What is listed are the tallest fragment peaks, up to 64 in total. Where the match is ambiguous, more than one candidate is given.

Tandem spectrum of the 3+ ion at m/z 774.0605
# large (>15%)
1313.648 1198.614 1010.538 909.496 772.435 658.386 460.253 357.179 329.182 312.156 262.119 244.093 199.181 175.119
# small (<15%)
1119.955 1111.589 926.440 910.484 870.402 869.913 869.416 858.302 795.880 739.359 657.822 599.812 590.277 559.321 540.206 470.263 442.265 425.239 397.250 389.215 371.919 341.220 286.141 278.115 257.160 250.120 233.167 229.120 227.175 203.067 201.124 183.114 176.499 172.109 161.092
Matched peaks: y1 (175.119); y3 (389.215); y4 (460.253); y5 (559.321); y6 (658.386); y7 (772.435); y8 (909.496); y9 (1010.538); y10 (1111.589); y11 (1198.614); y11 2+ (599.812); y12 (1313.648); y14 2+ (795.880); y15 2+ (869.416); b3 (244.093); b4 (357.179); b5 (470.263); a4 (329.182); a5 (442.265); internal IL-CO (199.181); internal DI-CO (201.124); internal DS (203.067); internal IL (227.175); internal DI (229.120); internal NY-CO (250.120); internal FN (262.119); internal NY (278.115); internal GDI (286.141); y15 2+ 13C (869.913)
Best hit: AGDILIFNYDSTTHNVVAVDR
Confidence in the match: 99%
Modified residues: none | Formula: C102H158N28O34 | Calculated mass: 2319.1495 Da | Precursor error: +4.4 ppm | Observed mass: 2319.160 Da

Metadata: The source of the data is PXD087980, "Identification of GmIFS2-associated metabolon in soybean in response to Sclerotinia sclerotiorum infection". Source species: Glycine max. Sample conditions: strain: Williams 82; material: stem; genotype: GmIFS2-YFP transgenic; treatment: Sclerotinia sclerotiorum infection; extract: anti-GFP co-immunoprecipitation. Digest: trypsin. Measurements were performed with Q Exactive as the instrument.